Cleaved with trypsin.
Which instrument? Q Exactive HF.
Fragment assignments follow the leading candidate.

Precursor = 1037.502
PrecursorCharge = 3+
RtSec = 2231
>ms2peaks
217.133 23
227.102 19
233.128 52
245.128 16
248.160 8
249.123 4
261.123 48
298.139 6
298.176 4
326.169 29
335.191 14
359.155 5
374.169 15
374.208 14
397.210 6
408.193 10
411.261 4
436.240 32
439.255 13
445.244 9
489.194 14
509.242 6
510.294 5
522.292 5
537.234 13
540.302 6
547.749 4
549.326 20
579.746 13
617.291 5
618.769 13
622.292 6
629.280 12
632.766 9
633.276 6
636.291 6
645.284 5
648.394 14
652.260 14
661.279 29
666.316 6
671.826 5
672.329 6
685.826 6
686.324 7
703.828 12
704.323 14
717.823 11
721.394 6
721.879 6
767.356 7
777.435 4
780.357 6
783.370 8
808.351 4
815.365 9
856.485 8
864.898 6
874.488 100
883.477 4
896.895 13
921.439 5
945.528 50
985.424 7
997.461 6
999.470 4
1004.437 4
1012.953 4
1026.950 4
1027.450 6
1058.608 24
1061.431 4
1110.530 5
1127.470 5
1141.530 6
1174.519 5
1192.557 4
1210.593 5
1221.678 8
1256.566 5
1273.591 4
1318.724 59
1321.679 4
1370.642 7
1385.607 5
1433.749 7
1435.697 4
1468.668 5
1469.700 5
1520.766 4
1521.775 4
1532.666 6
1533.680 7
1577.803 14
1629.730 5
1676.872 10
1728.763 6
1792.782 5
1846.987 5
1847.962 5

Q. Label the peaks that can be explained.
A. {"874.49": "y8", "1318.72": "y12", "233.13": "a2", "945.53": "y9", "261.12": "b2", "436.24": "y4", "326.17": "int(PEV)", "661.28": "b12 2+", "1058.61": "y10", "217.13": "int(PF-CO)", "549.33": "y5", "227.10": "int(PE)", "245.13": "int(PF)", "374.17": "int(PFE)", "648.39": "y6", "335.19": "y3", "374.21": "int(PYL)", "489.19": "int(PFED)", "652.26": "b5", "1577.80": "y15", "537.23": "b4", "896.90": "b17 2+", "439.26": "int(PEVI)", "717.82": "b13 2+", "408.19": "b3", "1676.87": "y16", "632.77": "b11 2+", "445.24": "int(PYLA)", "1221.68": "y11", "248.16": "y2", "856.49": "y8-H2O", "767.36": "b14 2+", "1370.64": "b13-CH4SO", "1433.75": "y13", "1027.45": "b19 2+ isotope", "397.21": "int(APEV)", "780.36": "a7", "298.14": "int(APE)", "540.30": "int(PEVIT)", "509.24": "a4", "359.16": "int(VGSD)", "645.28": "int(PFEDGV)", "1469.70": "b14-CH4SO", "1127.47": "b10", "1846.99": "y18", "1792.78": "b17", "777.44": "y7", "1026.95": "b19 2+", "808.35": "b7"}

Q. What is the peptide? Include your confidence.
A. YPFEDGVTM[+15.9949]AHGIVGSDPYLAPEVITSTK
Est. probability: 0.99

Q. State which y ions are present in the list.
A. y2, y3, y4, y5, y6, y7, y8, y9, y10, y11, y12, y13, y15, y16 and y18.

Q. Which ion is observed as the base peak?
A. Peak m/z 874.488 -> y8: the last 8 residues (PEVITSTK), charge 1+.

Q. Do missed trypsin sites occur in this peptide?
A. No.

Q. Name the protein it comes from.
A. Serine/threonine-protein kinase HRK1 (HRK1, Q08732), residues 367 to 395.